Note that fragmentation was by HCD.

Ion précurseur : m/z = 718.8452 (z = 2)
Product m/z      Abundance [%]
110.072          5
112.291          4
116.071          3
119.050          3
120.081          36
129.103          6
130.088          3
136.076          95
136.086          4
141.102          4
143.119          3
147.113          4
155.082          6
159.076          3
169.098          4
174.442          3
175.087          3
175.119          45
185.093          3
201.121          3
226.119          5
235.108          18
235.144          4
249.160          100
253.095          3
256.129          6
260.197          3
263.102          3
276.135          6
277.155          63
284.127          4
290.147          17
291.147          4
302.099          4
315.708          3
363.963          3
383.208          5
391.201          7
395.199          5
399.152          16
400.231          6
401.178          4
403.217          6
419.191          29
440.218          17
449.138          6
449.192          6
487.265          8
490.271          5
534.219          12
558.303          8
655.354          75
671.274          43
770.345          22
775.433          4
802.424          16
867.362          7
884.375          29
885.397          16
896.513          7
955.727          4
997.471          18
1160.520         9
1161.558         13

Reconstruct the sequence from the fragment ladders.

Precursor m/z 718.8452, charge 2+, neutral mass 1435.676 Da.

Series: y; read from: C-terminus; start: water plus a proton (19.018):
y1 175.119: +156.101 = R
y2 290.147: +115.028 = D
y3 419.191: +129.044 = E
y4 534.219: +115.028 = D
y5 671.274: +137.055 = H
y6 770.345: +99.071 = V
y8 997.471: +227.126 = a gap consistent with A + R, or L/I + N, or Q + V
From the last y ion to the whole peptide (MH+): 439.21 = unidentified residues

In the b series, reading runs from the N-terminus and begins at a proton (1.007):
b2 277.155: +276.148 = a gap consistent with L/I + Y
b3 440.218: +163.063 = Y

That gives [276.148 Da]Y[227.126 Da]VHDEDR; these steps do not settle the rest.

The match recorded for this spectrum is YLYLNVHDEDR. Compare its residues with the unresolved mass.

YL weighs 276.147, for the gap of 276.148.
LN weighs 227.127, for the gap of 227.126.
Peptide mass: 1435.673 Da (calculated).

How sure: almost certain
Identified fragments: 110.072 -> H immonium | 136.076 -> Y immonium | 175.119 -> y1 | 249.160 -> a2 | 253.095 -> int HD | 277.155 -> b2 | 290.147 -> y2 | 391.201 -> int YLN | 401.178 -> y3-H2O | 419.191 -> y3 | 440.218 -> b3 | 534.219 -> y4 | 671.274 -> y5 | 770.345 -> y6 | 867.362 -> y7-NH3 | 997.471 -> y8